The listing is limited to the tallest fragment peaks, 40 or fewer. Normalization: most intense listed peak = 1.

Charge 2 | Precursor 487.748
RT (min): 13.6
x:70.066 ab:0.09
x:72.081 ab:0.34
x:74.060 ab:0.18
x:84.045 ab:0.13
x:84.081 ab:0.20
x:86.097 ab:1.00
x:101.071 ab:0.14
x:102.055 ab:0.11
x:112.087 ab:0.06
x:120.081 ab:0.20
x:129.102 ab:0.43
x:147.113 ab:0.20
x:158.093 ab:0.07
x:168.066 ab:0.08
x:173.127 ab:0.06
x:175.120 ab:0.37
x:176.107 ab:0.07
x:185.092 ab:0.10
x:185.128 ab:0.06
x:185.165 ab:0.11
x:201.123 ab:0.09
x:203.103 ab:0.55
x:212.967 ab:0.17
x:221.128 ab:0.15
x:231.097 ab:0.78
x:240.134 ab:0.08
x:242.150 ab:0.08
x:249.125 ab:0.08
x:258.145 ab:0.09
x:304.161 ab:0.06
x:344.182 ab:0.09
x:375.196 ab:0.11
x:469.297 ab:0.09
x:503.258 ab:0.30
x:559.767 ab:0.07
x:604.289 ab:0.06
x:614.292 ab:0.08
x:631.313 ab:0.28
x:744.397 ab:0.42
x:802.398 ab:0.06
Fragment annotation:
175.120	y1
304.161	y2
375.196	y3
503.258	y4
631.313	y5
744.397	y6
231.097	b2
344.182	b3
158.093	y1-NH3
614.292	y5-NH3
74.060	a1
203.103	a2
242.150	LQ internal
84.045	Imm-E-H2O
86.097	Imm-L/I
101.071	Imm-Q
102.055	Imm-E
112.087	Imm-R-NH3
Proposed sequence: TELQQAER (99%)
Bonds covered: 6 of 7 | Organism: Bos taurus | Order taken from the database: T1-E2

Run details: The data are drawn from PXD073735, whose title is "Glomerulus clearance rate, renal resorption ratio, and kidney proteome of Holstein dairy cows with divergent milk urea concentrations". The specimen is from Bos taurus. The protein sample was treated with trypsin for digestion. The mass spectrometer was Q Exactive HF.